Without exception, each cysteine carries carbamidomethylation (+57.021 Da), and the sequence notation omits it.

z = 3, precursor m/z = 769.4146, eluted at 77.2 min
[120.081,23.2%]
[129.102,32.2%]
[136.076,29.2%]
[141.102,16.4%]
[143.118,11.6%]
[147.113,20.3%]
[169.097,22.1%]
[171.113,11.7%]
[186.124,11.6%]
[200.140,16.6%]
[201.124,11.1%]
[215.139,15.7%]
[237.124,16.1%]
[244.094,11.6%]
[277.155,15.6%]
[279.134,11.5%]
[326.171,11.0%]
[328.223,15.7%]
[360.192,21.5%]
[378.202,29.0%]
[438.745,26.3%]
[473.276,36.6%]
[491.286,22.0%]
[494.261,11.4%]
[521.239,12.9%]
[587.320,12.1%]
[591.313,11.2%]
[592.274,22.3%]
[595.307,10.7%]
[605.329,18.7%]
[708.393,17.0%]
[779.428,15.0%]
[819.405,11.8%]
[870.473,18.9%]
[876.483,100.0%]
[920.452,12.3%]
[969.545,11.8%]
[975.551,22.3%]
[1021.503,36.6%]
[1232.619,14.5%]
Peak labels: 120.081 -> imm. F; 129.102 -> y1-H2O; 136.076 -> imm. Y; 141.102 -> int(PA-CO); 143.118 -> a2; 147.113 -> y1; 169.097 -> int(PA); 171.113 -> b2; 215.139 -> int(LT); 244.094 -> int(NE); 277.155 -> y2-NH3; 438.745 -> y8++; 494.261 -> y4; 587.320 -> b6-H2O; 595.307 -> y5; 605.329 -> b6; 708.393 -> y6; 779.428 -> y7; 876.483 -> y8; 975.551 -> y9; 1232.619 -> b12
Likeliest peptide: VATYGIVGDLNEVVPALTAEFK
How sure: very likely, 90%
Elemental formula: C106H168N24O33; Calculated mass: 2305.2206 Da; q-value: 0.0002; Observed mass: 2305.222 Da

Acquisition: Protease used: trypsin. Spectra were acquired by HCD fragmentation; the instrument was Orbitrap Exploris 480.